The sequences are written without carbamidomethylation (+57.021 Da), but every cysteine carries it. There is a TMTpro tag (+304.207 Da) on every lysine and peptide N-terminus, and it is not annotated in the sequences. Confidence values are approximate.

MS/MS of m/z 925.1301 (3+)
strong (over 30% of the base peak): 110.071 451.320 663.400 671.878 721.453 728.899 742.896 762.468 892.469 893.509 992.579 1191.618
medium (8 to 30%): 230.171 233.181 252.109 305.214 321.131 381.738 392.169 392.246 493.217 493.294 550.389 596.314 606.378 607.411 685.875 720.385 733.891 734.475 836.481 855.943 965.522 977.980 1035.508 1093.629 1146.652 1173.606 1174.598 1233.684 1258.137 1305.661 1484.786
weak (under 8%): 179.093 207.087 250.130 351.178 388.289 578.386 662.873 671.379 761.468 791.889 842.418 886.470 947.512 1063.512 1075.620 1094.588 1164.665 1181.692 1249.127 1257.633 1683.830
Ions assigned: y8 (1191.618), b5 (762.468), y1 (451.320), b6 (893.509), b12-98^2 (742.896), b7 (992.579), b4 (663.400), precursor-98^3 (892.469), y4 (721.453), Imm-H (110.071), y3 (607.411), b8 (1093.629), b3 (606.378), b10-98 (1233.684), y6 (965.522), y5 (836.481), b2 (493.294), b11-98^2 (685.875), y9 (1305.661), a5 (734.475), b1 (392.246), tag ion (305.214), y8-17 (1174.598), y2 (550.389), b12-98 (1484.786), y8-18 (1173.606), b14-98^2 (855.943), y17-98^2 (1035.508), y8^2 (596.314), internal-HN (252.109), b9-18 (1146.652), b16-98^2 (977.980), b12^2 (791.889), b18-98^2 (1063.512), b9 (1164.665), b8-18 (1075.620), y13-98^2 (842.418), y13-98 (1683.830), a3 (578.386), y6-18 (947.512)
Proposed peptide: STIGVMVTAS(ph)HNPEEDNGVK
Reliability: 99%
Bond coverage: 17 of 19; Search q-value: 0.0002; From protein: Phosphoacetylglucosamine mutase (PGM3, O95394); Protein positions: 55-74; Neutral mass: 2772.368 Da

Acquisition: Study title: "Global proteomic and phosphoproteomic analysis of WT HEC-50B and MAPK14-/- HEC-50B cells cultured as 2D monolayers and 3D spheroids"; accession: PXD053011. The material is from Homo sapiens. The sample: strain: HEC-50B; material: cells; time: 12 days culture; extract: phosphopeptides (Fe-NTA enrichment); mixed conditions: wild type and MAPK14 knockout, 2D monolayer and 3D spheroid; fraction: 4. Digestion protease: trypsin. Recorded with HCD fragmentation (instrument: Orbitrap Exploris 480).